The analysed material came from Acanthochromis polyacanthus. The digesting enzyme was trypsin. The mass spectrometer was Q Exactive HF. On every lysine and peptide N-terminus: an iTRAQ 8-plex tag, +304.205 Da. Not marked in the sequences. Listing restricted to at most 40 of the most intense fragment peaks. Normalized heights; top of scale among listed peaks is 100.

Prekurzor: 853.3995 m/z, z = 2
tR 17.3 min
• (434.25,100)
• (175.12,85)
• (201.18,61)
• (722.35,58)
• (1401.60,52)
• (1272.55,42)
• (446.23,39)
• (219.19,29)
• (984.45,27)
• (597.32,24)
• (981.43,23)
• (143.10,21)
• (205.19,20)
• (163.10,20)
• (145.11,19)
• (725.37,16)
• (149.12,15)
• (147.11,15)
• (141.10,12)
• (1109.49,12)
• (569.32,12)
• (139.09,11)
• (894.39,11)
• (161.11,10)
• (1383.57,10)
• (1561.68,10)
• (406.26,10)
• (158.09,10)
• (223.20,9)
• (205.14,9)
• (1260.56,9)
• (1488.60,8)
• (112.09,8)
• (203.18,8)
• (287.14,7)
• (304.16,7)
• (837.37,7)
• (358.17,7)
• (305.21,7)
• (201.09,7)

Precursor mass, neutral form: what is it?
Applying (m/z − 1.00728) × 2 yields 1704.784 Da.

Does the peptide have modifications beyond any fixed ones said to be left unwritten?
No, there is none to report.

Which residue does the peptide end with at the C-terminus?
Arginine (R).

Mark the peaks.
175.12: y1
304.16: y2
446.23: y4
722.35: y6
837.37: y7
894.39: y8
981.43: y9
1109.49: y10
1272.55: y11
434.25: b1
597.32: b2
725.37: b3
984.45: b6
1260.56: b8
158.09: y1-NH3
287.14: y2-NH3
358.17: y3-NH3
406.26: a1
569.32: a2
201.09: internal-EA
112.09: Imm-R-NH3
305.21: intact tag

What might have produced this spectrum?
- EYQSGDFEAAER [near certain, 99%]

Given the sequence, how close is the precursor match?
Calculated m/z 853.4022 implies an error of -3.1 ppm.